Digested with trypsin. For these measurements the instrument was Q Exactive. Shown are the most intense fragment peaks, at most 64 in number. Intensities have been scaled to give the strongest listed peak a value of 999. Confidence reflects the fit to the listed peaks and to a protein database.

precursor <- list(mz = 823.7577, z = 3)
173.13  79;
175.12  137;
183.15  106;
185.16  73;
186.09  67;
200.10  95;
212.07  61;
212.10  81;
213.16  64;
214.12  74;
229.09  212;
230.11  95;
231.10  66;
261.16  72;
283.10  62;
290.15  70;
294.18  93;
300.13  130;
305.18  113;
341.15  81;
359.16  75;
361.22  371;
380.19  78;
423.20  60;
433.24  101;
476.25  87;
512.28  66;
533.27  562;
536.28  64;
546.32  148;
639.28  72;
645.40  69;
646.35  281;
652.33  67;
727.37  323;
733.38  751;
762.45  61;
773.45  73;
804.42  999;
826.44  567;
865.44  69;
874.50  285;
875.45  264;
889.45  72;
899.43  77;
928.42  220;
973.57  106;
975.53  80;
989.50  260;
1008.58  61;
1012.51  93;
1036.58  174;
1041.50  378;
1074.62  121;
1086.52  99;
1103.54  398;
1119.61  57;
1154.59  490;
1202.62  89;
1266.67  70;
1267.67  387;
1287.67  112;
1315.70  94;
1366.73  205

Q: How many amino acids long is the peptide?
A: It contains 24 residues.

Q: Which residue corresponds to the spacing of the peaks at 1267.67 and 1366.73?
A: Observed difference: 99.06. Matching residue: valine (V). Residue mass: 99.07.

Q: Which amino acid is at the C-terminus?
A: The residue is arginine (R).

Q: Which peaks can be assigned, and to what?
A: y(1) +R at 175.12; y(3) +VS at 361.22; y(4) +D at 476.25; y(5) +G at 533.27; y(6) +L at 646.35; y(7) +S at 733.38; y(8) +A at 804.42; y(10) +NA at 989.50; y(11) +N at 1103.54; y(12) +V at 1202.62; y(13) +L at 1315.70; b(3) +AAF at 290.15; b(9) at 928.42; b(10) +I at 1041.50; b(11) +I at 1154.59; b(12) +L at 1267.67; b(13) +V at 1366.73; y(4)-NH3(2+) at 230.11; y(11)-NH3 at 1086.52; int. LV-CO at 185.16; int. NA at 186.09; int. LV at 213.16; int. VN at 214.12; int. NN at 229.09; int. NNA at 300.13; int. GDVS at 359.16; int. EHI at 380.19; int. GVEH at 423.20

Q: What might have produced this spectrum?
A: AAFSEGVEHIILVNNAASLGDVSR
P(correct): 0.90

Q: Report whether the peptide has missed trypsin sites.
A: None present.